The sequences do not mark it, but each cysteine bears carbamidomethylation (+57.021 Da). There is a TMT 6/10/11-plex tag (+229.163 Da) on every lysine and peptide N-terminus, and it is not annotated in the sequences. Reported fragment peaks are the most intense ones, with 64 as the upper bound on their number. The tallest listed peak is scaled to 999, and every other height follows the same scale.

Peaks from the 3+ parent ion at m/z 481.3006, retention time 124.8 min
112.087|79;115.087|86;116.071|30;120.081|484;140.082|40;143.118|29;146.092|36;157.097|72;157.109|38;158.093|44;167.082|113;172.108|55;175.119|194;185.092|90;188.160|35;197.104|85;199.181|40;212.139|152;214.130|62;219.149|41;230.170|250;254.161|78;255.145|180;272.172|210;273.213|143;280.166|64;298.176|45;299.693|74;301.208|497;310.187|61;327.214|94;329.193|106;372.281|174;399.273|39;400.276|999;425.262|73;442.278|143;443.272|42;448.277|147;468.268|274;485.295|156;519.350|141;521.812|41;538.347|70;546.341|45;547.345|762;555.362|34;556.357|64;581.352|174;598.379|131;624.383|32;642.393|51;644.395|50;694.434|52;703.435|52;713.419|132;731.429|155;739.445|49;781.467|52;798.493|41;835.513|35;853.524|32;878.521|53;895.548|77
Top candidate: AVFPSIIGRPR (prob. 99%)
Modifications: only the fixed ones | Elemental formula: C64[13C]4H113N18[15N]O15 | Calculated mass: 1440.8768 Da | Matched intensity: 82% | Observed mass: 1440.880 Da | Residues the ladder does not order: G8-R9
Peak assignments:
ion	m/z
immonium R-17	112.09
immonium F	120.08
internal PS-28	157.10
y1-18	157.11
y1-17	158.09
internal PS-18	167.08
y1	175.12
internal PS	185.09
internal GR	214.13
whole tag	230.17
y2-18	254.16
y2-17	255.15
y2	272.17
a1	273.21
internal PSI-18	280.17
internal PSI	298.18
y5^2	299.69
b1	301.21
internal IGR	327.21
a2	372.28
b2	400.28
y8^2	448.28
y4-17	468.27
y4	485.30
a3	519.35
y9^2	521.81
b3	547.35
y5-17	581.35
y5	598.38
internal PSIIGR	624.38
b4	644.40
y6-17	694.43
a5	703.44
b5-18	713.42
b5	731.43
y7-17	781.47
y7	798.49
y8-17	878.52
y8	895.55

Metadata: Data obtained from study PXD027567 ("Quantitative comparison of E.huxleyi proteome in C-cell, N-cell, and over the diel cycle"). In terms of species, the sample is from Emiliania huxleyi. The digestion used trypsin. Instrument used: Q Exactive HF. Fragmentation used: HCD.